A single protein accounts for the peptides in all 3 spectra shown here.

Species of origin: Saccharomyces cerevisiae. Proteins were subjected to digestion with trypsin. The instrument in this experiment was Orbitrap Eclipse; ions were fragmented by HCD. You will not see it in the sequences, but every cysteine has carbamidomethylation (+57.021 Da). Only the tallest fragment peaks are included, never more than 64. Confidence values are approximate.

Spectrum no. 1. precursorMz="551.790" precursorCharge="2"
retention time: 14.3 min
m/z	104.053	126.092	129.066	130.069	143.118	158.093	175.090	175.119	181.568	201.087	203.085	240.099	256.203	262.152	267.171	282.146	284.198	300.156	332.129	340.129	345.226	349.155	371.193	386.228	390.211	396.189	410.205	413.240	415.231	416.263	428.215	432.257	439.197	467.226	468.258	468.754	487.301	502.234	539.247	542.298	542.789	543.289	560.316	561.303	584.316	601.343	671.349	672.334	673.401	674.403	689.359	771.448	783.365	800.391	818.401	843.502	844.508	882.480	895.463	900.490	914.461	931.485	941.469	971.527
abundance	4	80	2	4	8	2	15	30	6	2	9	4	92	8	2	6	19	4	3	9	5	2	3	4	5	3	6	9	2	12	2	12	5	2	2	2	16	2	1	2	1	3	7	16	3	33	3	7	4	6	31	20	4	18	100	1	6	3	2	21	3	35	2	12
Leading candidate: MAEK(+42.01)NAAK(+42.01)R
Probability correct: 90%
Labelled peaks:
y1 175.119
y2 345.226
y3 416.263
y4 487.301
y5 601.343
y6 771.448
y6²⁺ 386.228
y7 900.490
y8 971.527
b2 203.085
b3 332.129
b4 502.234
y1-NH3 158.093
y5-NH3 584.316
y7-H2O 882.480
a2 175.090
p-H2O²⁺ 542.789
int AEK(+42.01) 371.193
imm. M 104.053
imm. K(ac)-NH3 126.092
imm. K(ac) 143.118

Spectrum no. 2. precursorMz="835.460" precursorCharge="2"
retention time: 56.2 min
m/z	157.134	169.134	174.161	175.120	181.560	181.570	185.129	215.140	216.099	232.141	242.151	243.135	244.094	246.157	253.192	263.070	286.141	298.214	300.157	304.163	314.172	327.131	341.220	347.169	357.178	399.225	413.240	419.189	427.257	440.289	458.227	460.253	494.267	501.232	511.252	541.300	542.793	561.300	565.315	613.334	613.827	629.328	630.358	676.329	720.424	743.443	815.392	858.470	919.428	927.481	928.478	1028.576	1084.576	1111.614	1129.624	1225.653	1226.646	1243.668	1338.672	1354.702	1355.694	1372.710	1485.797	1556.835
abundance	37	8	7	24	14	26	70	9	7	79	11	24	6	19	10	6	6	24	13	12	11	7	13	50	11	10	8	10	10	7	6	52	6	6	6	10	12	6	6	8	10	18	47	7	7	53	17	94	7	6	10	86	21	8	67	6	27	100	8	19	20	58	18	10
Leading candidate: IALENTK(+42.01)DLK(+42.01)IDGR
Probability correct: 90%
Labelled peaks:
y1 175.120
y2 232.141
y3 347.169
y4 460.253
y5 630.358
y6 743.443
y7 858.470
y8 1028.576
y9 1129.624
y9²⁺ 565.315
y10 1243.668
y11 1372.710
y12 1485.797
y13 1556.835
b2 185.129
b3 298.214
b4 427.257
b5 541.300
b8 927.481
y5-NH3 613.334
y9-H2O 1111.614
y10-H2O 1225.653
y10-NH3 1226.646
y10-NH3²⁺ 613.827
y11-H2O 1354.702
y11-NH3 1355.694
a2 157.134
int LE-CO 215.140
int NT 216.099
int LE 243.135
int EN 244.094
int K(+42.01)D 286.141
int ALE 314.172
int LEN 357.178
int K(+42.01)DL 399.225
int LENT 458.227
int NTK(+42.01)D 501.232

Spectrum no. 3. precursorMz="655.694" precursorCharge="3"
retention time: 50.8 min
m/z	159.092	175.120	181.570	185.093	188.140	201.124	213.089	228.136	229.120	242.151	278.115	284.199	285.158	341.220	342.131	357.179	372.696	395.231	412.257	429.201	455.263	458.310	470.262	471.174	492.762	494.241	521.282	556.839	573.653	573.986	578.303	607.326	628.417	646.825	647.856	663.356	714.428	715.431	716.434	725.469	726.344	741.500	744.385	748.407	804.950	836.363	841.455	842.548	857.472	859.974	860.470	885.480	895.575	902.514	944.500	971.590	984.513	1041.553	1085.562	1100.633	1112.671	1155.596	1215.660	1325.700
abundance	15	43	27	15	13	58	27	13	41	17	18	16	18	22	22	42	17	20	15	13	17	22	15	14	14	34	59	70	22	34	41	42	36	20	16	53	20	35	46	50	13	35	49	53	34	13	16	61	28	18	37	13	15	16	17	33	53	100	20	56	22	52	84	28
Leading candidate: VEQLK(+42.01)K(+42.01)NPSLHLSMTR
Probability correct: 90%
Labelled peaks:
y1 175.120
y4 494.241
y5 607.326
y6 744.385
y6²⁺ 372.696
y7 857.472
y8 944.500
y9 1041.553
y9²⁺ 521.282
y10 1155.596
y10²⁺ 578.303
y11 1325.700
y11²⁺ 663.356
y12²⁺ 748.407
y13²⁺ 804.950
b2 229.120
b3 357.179
b4 470.262
y14-H2O²⁺ 859.974
y14-NH3²⁺ 860.470
a2 201.124
int PS 185.093
int QL 242.151
int LK(+42.01) 284.199
int K(+42.01)N 285.158
int K(+42.01)K(+42.01) 341.220
int QLK(+42.01) 412.257
int K(+42.01)K(+42.01)N 455.263

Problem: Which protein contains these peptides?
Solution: Nucleolar protein 4 (NOP4, P37838).

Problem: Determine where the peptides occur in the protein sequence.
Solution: IALENTKDLKIDGR (203-216), MAEKNAAKR (390-398), VEQLKKNPSLHLSMTR (448-463).

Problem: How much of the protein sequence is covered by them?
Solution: 39/685 residues (6%).